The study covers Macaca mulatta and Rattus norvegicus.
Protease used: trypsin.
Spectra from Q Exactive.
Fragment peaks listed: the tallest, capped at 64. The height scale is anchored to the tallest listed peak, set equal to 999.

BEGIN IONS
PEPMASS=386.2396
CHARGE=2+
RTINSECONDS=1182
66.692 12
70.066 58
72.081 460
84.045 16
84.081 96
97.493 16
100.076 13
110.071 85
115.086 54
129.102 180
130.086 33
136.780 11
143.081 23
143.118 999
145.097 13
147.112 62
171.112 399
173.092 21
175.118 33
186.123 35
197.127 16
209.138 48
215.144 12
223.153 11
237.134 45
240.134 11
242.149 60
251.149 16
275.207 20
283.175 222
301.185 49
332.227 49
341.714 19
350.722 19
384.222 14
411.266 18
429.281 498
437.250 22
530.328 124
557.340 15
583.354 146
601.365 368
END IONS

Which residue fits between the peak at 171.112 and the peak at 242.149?
The gap equals 71.037 and corresponds to alanine (A), which has a residue mass of 71.037.

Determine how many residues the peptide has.
8 residues.

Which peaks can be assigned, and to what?
143.118	a2
429.281	y4
72.081	immonium V
171.112	b2
601.365	y6
283.175	int(PGK)
129.102	y1-H2O
583.354	y6-H2O
530.328	y5
84.081	immonium K-NH3
147.112	y1
242.149	b3
70.066	immonium P
332.227	y3
301.185	y6^2
186.123	int(GK)
130.086	y1-NH3
173.092	int(AT)
275.207	y2
350.722	y7^2
341.714	y7-H2O^2
384.222	int(TPGK)
145.097	int(AT-CO)
215.144	y4^2

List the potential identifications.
{"AVATPGKK": 0.99}